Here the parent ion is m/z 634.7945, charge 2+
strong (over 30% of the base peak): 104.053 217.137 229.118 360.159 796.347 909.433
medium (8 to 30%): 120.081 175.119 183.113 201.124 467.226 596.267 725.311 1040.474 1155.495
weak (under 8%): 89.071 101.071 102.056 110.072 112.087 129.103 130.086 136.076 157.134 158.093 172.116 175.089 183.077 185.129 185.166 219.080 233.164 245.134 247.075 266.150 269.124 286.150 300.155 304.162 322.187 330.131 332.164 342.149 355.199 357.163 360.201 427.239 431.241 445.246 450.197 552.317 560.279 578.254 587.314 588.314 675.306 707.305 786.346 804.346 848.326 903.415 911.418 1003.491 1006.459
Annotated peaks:
immonium E 102.056
immonium M 104.053
immonium R-NH3 112.087
immonium Y 136.076
internal-IA-CO 157.134
y1-NH3+ 158.093
y1+ 175.119
internal-IA 185.129
a2+ 201.124
internal-MI-CO 217.137
internal-DM-CO 219.080
b2+ 229.118
internal-MI 245.134
internal-DM 247.075
y2-H2O+ 286.150
y2+ 304.162
internal-AEE 330.131
a3+ 332.164
b3-H2O+ 342.149
b3+ 360.159
y3-NH3+ 450.197
y3+ 467.226
y9++ 578.254
y4+ 596.267
y5-H2O+ 707.305
y5+ 725.311
y6+ 796.347
y7+ 909.433
y8+ 1040.474
y9+ 1155.495
Top hit: LDMIAEEYER
Certainty: 99%
Not ruled out: none
Elemental formula: C54H85N13O20S
Theoretical neutral mass: 1267.5755 Da
Precursor mass error: -0.8 ppm
Share of listed intensity explained: 81%
Bond coverage: 9 of 9
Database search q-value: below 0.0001
Protein: DNA gyrase subunit B (gyrB, A1AZ36)
Taxon: Paracoccus denitrificans
Precursor neutral mass: 1267.574 Da

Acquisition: Source species: Paracoccus denitrificans PD1222. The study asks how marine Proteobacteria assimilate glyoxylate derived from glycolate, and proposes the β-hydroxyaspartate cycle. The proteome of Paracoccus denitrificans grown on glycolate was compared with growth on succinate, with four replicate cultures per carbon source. Proteolytic enzyme: trypsin. The mass spectrometer was Q Exactive.